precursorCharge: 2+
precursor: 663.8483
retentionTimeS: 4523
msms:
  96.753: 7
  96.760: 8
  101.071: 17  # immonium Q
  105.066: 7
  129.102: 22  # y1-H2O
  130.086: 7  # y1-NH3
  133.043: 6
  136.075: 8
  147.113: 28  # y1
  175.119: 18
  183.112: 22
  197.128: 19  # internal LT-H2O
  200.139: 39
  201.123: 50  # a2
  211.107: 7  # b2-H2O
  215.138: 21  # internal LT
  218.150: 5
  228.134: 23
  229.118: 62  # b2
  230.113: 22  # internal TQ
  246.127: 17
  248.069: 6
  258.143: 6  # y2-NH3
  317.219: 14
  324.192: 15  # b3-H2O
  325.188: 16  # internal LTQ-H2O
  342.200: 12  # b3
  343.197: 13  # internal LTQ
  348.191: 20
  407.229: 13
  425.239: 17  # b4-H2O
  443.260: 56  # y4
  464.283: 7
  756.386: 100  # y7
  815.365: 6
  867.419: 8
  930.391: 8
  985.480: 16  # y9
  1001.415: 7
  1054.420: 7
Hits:
  EVLTQPSEPAQK (90%)
Mods: none | Formula: C57H95N15O21 | Calculated mass: 1325.6827 Da | Precursor error: -0.5 ppm | Explained intensity: 67% | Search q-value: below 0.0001 | Protein match: RRM domain-containing protein (TRIADDRAFT_61208, B3SAC0) | Position in protein: 84-95 | Measured neutral mass: 1325.682 Da

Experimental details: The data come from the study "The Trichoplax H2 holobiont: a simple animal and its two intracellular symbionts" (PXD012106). Biological source: Trichoplax sp. H2. Experimental condition: material: whole animals. Digestion enzyme: trypsin. Instrument: Q Exactive; fragmentation: HCD.